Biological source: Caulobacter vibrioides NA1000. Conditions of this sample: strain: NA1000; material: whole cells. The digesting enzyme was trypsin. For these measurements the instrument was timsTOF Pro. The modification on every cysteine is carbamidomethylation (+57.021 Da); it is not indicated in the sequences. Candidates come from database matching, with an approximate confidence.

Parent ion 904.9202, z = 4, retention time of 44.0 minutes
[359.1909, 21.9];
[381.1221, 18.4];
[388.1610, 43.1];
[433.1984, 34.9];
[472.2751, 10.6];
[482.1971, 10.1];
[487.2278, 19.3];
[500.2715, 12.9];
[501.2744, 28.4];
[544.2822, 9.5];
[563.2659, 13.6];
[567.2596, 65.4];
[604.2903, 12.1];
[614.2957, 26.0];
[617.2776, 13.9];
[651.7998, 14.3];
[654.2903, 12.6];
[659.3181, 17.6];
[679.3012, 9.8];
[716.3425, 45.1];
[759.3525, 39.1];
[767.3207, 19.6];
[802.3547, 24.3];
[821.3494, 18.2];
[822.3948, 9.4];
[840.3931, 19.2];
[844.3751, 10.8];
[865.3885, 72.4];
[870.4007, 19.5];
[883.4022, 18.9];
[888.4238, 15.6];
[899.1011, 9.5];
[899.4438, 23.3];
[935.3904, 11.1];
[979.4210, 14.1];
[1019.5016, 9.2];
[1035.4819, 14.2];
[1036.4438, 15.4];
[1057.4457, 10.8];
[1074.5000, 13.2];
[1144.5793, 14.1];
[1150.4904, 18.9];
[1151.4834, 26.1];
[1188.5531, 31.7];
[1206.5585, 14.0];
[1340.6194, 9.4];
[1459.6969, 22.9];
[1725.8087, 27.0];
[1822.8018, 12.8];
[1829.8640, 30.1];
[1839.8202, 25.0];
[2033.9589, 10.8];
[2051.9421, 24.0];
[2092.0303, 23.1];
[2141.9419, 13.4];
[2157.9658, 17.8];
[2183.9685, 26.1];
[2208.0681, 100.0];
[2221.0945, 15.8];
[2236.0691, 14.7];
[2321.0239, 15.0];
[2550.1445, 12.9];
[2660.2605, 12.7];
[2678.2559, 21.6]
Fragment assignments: 567.2596 -> y4+; 654.2903 -> y5+ +S; 865.3885 -> y7+ +PN; 433.1984 -> y7++; 979.4210 -> y8+ +N; 1036.4438 -> y9+ +G; 1150.4904 -> y10+ +N; 1459.6969 -> y13+ +PLV; 840.3931 -> y15++ +YG; 1839.8202 -> y16+ +C; 2183.9685 -> y19+ +MNV; 500.2715 -> b5+; 716.3425 -> b7+ +DT; 1206.5585 -> b13+; 2157.9658 -> b21+; 1822.8018 -> y16-NH3+; 1340.6194 -> y25-NH3++; 1188.5531 -> b13-H2O+; 472.2751 -> a5+; 381.1221 -> int CYG
Best hit: VTDAIDTFGGGTANLMNVCYGPLVNGNPNSPYCK (probable)
PTMs: only the fixed ones; Formula: C155H238N42O52S3; Calculated monoisotopic mass: 3615.6432 Da; Mass error: +2.3 ppm; Share of listed intensity explained: 37%; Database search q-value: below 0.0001; Species: Caulobacter vibrioides; Measured neutral mass: 3615.652 Da; Residues whose order the peaks leave open: V1-I5, D6-T7, F8-A13, N14-L15, M16-V18, Y20-G21, P22-V24, P28-N29, P31-K34